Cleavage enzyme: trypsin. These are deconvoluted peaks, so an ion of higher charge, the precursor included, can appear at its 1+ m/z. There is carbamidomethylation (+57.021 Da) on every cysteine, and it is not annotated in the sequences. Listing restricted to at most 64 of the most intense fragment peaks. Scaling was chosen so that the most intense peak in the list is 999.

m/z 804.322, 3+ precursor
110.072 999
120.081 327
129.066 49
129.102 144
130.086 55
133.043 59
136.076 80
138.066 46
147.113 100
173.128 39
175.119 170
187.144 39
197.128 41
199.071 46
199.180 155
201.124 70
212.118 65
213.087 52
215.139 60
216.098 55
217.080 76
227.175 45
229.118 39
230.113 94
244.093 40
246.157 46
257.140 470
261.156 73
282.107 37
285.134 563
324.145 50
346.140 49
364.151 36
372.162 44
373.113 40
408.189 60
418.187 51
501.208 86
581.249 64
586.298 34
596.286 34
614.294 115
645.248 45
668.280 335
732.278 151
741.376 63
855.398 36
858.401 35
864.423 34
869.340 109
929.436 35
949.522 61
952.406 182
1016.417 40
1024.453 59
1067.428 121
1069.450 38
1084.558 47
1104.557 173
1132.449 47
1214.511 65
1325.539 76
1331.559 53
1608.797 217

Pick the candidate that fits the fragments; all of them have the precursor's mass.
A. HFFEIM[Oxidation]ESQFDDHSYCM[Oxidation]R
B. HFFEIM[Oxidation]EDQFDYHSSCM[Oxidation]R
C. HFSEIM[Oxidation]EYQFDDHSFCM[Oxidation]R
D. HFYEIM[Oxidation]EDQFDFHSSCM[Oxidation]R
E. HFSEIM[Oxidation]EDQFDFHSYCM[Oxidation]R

HFSEIM[Oxidation]EDQFDFHSYCM[Oxidation]R, choice E. Matched b and y ions: 5 for A, 2 for B, 5 for C, 2 for D and 9 for E.

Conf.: near certain, 99%
Fragment assignments: 110.072 -> H immonium, 285.134 -> b2, 257.140 -> a2, 668.280 -> y5-CH4SO, 120.081 -> F immonium, 952.406 -> y7-CH4SO, 175.119 -> y1, 732.278 -> y5, 614.294 -> b5, 869.340 -> y6, 501.208 -> b4, 136.076 -> Y immonium, 217.080 -> internal SE, 1214.511 -> y9-CH4SO, 581.249 -> y4-CH4SO, 133.043 -> C(cam) immonium, 216.098 -> internal DQ-CO, 1331.559 -> b11-CH4SO, 418.187 -> y3-CH4SO, 346.140 -> internal FSE-H2O, 199.071 -> internal SE-H2O, 645.248 -> y4, 372.162 -> b3, 244.093 -> internal DQ, 1016.417 -> y7, 364.151 -> internal FSE, 596.286 -> b5-H2O, 586.298 -> a5